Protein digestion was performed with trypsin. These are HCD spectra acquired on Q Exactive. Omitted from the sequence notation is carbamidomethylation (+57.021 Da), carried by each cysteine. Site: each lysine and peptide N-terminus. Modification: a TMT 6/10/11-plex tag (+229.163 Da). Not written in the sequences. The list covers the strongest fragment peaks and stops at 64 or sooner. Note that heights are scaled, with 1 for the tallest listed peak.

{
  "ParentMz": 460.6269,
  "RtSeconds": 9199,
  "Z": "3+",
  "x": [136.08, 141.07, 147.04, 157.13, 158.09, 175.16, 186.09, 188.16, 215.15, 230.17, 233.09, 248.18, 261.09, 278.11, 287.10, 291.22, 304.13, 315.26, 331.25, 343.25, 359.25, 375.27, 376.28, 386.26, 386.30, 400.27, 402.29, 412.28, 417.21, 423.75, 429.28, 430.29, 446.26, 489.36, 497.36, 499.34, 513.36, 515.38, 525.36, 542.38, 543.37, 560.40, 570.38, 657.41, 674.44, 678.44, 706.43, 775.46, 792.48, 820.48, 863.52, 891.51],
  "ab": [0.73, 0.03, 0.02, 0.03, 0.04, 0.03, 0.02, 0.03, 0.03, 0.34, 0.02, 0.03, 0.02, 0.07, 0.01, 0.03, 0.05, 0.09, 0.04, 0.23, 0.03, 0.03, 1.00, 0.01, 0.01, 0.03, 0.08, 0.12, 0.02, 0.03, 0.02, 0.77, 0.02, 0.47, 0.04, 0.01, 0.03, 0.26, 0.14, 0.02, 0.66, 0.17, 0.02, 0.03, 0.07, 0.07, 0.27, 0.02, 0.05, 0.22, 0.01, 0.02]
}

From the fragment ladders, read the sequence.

Precursor: m/z 460.6269; charge: 3+; neutral mass: 1378.859 Da.

y series, read from the C-terminus, beginning at water plus a proton (19.018):
y1 376.28: +357.26 = K(+229.16)
y2 489.36: +113.08 = L/I
y3 560.40: +71.04 = A
y4 674.44: +114.04 = N
Step from the last y ion to MH+: 705.43 = an unresolved gap

From a start of one proton (1.007), the b ions read from the N-terminal end:
b1 343.25: +342.24 = L/I with the terminal +229.16
b2 430.29: +87.04 = S
b3 543.37: +113.08 = L/I
b4 706.43: +163.06 = Y
b5 820.48: +114.05 = N
b6 891.51: +71.03 = A
The last b ion falls 470.35 short of MH+ minus water, which corresponds to possibly K(+229.16) + L/I (order not shown)

The peptide matched here is LSIYNALK; its mass is calculated as 1378.859 Da. These steps cannot tell L from I.

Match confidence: confident, 99%
Fragment matches:
| m/z | ion |
|---|---|
| 136.08 | immonium Y |
| 158.09 | internal NA-CO |
| 186.09 | internal NA |
| 230.17 | cleaved tag |
| 278.11 | internal YN |
| 315.26 | a1+ |
| 343.25 | b1+ |
| 359.25 | y1-NH3+ |
| 376.28 | y1+ |
| 402.29 | a2+ |
| 412.28 | b2-H2O+ |
| 430.29 | b2+ |
| 489.36 | y2+ |
| 515.38 | a3+ |
| 525.36 | b3-H2O+ |
| 543.37 | b3+ |
| 560.40 | y3+ |
| 657.41 | y4-NH3+ |
| 674.44 | y4+ |
| 678.44 | a4+ |
| 706.43 | b4+ |
| 792.48 | a5+ |
| 820.48 | b5+ |
| 863.52 | a6+ |
| 891.51 | b6+ |